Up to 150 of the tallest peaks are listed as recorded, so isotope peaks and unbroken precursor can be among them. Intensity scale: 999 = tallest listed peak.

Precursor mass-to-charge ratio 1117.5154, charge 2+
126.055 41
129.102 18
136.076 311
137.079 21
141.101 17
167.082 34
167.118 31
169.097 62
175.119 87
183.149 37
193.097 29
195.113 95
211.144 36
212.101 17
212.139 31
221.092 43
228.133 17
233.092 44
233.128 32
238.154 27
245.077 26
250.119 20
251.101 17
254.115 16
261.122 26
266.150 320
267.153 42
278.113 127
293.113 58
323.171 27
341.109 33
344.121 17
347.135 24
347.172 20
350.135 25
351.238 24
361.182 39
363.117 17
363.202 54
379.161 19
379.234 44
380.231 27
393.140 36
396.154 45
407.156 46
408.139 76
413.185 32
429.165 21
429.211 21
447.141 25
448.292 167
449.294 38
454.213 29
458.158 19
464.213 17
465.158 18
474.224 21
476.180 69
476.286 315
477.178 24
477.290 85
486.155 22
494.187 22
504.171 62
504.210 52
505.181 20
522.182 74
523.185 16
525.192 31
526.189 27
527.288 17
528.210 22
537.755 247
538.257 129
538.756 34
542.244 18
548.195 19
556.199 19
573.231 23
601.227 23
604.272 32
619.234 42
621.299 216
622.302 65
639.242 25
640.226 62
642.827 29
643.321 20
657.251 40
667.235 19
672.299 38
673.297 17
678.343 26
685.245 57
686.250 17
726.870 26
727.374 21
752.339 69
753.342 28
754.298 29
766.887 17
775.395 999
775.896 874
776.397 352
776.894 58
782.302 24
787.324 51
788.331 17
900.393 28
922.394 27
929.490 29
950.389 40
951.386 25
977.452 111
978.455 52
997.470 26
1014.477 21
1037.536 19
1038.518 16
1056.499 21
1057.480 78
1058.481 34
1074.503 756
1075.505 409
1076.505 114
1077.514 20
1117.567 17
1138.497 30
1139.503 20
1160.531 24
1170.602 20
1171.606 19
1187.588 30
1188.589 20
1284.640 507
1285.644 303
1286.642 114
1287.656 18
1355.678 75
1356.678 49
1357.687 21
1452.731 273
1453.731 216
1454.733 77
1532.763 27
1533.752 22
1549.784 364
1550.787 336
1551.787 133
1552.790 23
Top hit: GGYEDYPPAPLPPQMPYGER
Confidence: 0.99
Precursor mass error: +0.6 ppm; Intensity explained: 81%; Bonds covered: 14 of 19; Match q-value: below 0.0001; Precursor neutral mass: 2233.016 Da; Order not fixed by the main ion series: G1-Y3, P13-Q14, P16-Y17, G18-E19
Marked peaks:
* 175.12 = y1 +R
* 361.18 = y3 +GE
* 621.30 = y5 +PY
* 752.34 = y6 +M
* 977.45 = y8 +PQ
* 1074.50 = y9 +P
* 1187.59 = y10 +L
* 1284.64 = y11 +P
* 642.83 = y11++
* 1355.68 = y12 +A
* 678.34 = y12++
* 1452.73 = y13 +P
* 726.87 = y13++
* 1549.78 = y14 +P
* 775.40 = y14++
* 278.11 = b3 +GGY
* 407.16 = b4 +E
* 522.18 = b5 +D
* 685.25 = b6 +Y
* 782.30 = b7 +P
* 950.39 = b9 +PA
* 1160.53 = b11 +PL
* 604.27 = y5-NH3
* 1056.50 = y9-H2O
* 1057.48 = y9-NH3
* 1532.76 = y14-NH3
* 766.89 = y14-NH3++
* 504.17 = b5-H2O
* 667.24 = b6-H2O
* 250.12 = a3
* 379.16 = a4
* 494.19 = a5
* 657.25 = a6
* 922.39 = a9
* 141.10 = int PA-CO
* 167.12 = int PP-CO
* 169.10 = int PA
* 183.15 = int PL-CO
* 193.10 = int GY-CO
* 195.11 = int PP
* 211.14 = int PL
* 221.09 = int GY
* 233.13 = int YP-CO
* 245.08 = int ED
* 261.12 = int YP
* 266.15 = int PPA
* 293.11 = int YE
* 323.17 = int PPQ
* 350.14 = int GYE
* 363.20 = int PPAP
* 379.23 = int PAPL
* 408.14 = int YED
* 429.21 = int YPPA
* 454.21 = int PPQM
* 476.29 = int PPAPL
* 136.08 = immonium Y
* 137.08 = immonium Y isotope
* 267.15 = int PPA isotope
* 477.29 = int PPAPL isotope
* 523.19 = b5 isotope
* 622.30 = y5 isotope
* 686.25 = b6 isotope
* 727.37 = y13++ isotope
* 753.34 = y6 isotope
* 775.90 = y14++ isotope
* 776.40 = y14++ 2nd isotope
* 776.89 = y14++ 3rd isotope
* 951.39 = b9 isotope
* 978.46 = y8 isotope
* 1058.48 = y9-NH3 isotope
* 1075.51 = y9 isotope
* 1076.51 = y9 2nd isotope
* 1077.51 = y9 3rd isotope
* 1188.59 = y10 isotope
* 1285.64 = y11 isotope
* 1286.64 = y11 2nd isotope
* 1287.66 = y11 3rd isotope
* 1356.68 = y12 isotope
* 1357.69 = y12 2nd isotope
* 1453.73 = y13 isotope
* 1454.73 = y13 2nd isotope
* 1550.79 = y14 isotope
* 1551.79 = y14 2nd isotope
* 1552.79 = y14 3rd isotope

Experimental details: The sample analysed here came from Drosophila melanogaster. Digestion enzyme: trypsin. Setup: Q Exactive, HCD.